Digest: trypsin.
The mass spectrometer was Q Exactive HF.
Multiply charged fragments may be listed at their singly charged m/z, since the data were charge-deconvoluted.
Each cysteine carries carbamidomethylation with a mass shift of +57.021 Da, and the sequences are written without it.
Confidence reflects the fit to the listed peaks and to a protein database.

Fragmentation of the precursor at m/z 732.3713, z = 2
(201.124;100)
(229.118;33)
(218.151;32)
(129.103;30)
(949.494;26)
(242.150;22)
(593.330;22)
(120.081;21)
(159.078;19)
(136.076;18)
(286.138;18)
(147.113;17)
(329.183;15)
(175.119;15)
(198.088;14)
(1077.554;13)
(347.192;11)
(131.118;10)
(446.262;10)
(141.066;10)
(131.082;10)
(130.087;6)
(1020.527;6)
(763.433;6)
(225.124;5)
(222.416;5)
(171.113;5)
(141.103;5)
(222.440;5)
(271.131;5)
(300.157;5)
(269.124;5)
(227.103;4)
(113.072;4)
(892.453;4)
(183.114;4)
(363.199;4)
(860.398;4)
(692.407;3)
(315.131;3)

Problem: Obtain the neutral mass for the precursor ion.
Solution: From (m/z − 1.00728) × 2 we get 1462.728 Da.

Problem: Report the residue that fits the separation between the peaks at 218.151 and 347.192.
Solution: The observed gap, 129.041, agrees with the residue mass of glutamate (E), 129.043.

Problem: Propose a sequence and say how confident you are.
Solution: DLGTGAGEAVFVEAK - 0.99

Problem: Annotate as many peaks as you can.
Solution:
| m/z | ion |
|---|---|
| 120.081 | immonium F |
| 129.103 | y1-H2O |
| 130.087 | y1-NH3 |
| 131.082 | internal GT-CO |
| 141.066 | internal GT-H2O |
| 147.113 | y1 |
| 159.078 | internal GT |
| 171.113 | internal LG |
| 201.124 | a2 |
| 218.151 | y2 |
| 229.118 | b2 |
| 286.138 | b3 |
| 300.157 | internal EAV |
| 315.131 | internal GAGE |
| 329.183 | y3-H2O |
| 347.192 | y3 |
| 446.262 | y4 |
| 593.330 | y5 |
| 692.407 | y6 |
| 763.433 | y7 |
| 949.494 | y9 |
| 1020.527 | y10 |
| 1077.554 | y11 |

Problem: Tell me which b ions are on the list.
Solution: b2 and b3.

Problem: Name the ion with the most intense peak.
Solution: m/z 201.124 is a2: the first 2 residues (DL), charge 1+, minus CO.